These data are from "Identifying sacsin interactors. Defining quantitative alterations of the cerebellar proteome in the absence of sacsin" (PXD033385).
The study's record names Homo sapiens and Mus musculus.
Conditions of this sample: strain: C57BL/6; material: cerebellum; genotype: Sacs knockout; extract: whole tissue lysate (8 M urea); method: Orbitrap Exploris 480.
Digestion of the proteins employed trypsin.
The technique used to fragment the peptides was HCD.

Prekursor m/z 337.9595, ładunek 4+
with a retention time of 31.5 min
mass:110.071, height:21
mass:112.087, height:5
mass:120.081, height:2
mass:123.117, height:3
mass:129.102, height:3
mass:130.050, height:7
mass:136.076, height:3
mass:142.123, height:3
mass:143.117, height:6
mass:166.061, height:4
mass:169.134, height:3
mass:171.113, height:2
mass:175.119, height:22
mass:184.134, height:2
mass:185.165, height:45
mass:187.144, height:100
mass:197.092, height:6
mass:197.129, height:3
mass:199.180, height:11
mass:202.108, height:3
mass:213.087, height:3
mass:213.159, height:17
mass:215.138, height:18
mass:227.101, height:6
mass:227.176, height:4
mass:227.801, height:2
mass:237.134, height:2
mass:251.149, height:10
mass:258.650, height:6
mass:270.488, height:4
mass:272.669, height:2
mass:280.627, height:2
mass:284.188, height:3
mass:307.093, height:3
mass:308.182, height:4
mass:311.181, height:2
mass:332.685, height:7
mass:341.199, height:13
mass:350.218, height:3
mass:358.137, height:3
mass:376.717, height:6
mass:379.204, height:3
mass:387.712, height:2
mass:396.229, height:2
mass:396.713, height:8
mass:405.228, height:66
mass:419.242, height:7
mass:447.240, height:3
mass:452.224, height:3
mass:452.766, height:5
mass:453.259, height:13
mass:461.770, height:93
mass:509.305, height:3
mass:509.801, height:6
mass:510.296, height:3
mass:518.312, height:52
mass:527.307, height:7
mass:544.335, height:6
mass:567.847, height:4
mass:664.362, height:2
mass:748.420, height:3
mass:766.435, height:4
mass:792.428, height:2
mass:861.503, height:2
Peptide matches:
1. TLVLLGAHGVGRR	secure
Modified residues: none
Elemental formula: C59H105N21O15
Theoretical neutral mass: 1347.8099 Da
Precursor error: -0.7 ppm
Bonds covered: 9 of 12
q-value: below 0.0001
Annotated peaks: 175.119: y1, 544.335: y5, 272.669: y5^2+, 341.199: y6^2+, 227.801: y6^3+, 376.717: y7^2+, 405.228: y8^2+, 270.488: y8^3+, 461.770: y9^2+, 308.182: y9^3+, 518.312: y10^2+, 567.847: y11^2+, 215.138: b2, 509.801: b11^2+, 527.307: y5-NH3, 664.362: y6-NH3, 332.685: y6-NH3^2+, 792.428: y8-NH3, 396.713: y8-NH3^2+, 453.259: y9-NH3^2+, 197.129: b2-H2O, 187.144: a2, 143.117: internal LG-CO, 171.113: internal LG, 185.165: internal LV-CO, 199.180: internal LL-CO, 213.159: internal LV, 227.176: internal LL, 110.071: imm H, 112.087: imm R-NH3